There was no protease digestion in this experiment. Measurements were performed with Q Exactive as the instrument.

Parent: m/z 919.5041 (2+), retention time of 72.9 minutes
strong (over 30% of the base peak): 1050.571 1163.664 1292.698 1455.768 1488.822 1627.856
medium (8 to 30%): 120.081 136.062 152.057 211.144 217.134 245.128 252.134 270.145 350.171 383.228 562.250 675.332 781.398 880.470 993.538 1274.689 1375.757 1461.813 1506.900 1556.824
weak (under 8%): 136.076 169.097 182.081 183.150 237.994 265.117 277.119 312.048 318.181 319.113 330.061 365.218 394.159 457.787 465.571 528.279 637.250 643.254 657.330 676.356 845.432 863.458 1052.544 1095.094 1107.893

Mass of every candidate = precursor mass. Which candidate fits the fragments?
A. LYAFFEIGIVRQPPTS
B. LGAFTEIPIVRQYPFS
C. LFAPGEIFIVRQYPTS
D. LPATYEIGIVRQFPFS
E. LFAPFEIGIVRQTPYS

Option D.

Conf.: 99%
Peak labels: 1050.571: y9, 1455.768: y12, 1488.822: b13, 1627.856: y14, 1163.664: y10, 1292.698: y11, 350.171: y3, 1556.824: y13, 880.470: y7, 562.250: int. PATYE, 675.332: b6, 211.144: b2, 383.228: b4, 217.134: int. FP-CO, 245.128: int. FP, 993.538: y8, 252.134: int. PAT-H2O, 781.398: y6, 120.081: F immonium, 270.145: int. PAT, 1274.689: y11-H2O, 169.097: int. PA, 183.150: a2, 657.330: b6-H2O, 845.432: b8, 528.279: b5-H2O, 136.076: Y immonium, 365.218: b4-H2O, 394.159: int. TYE, 265.117: int. TY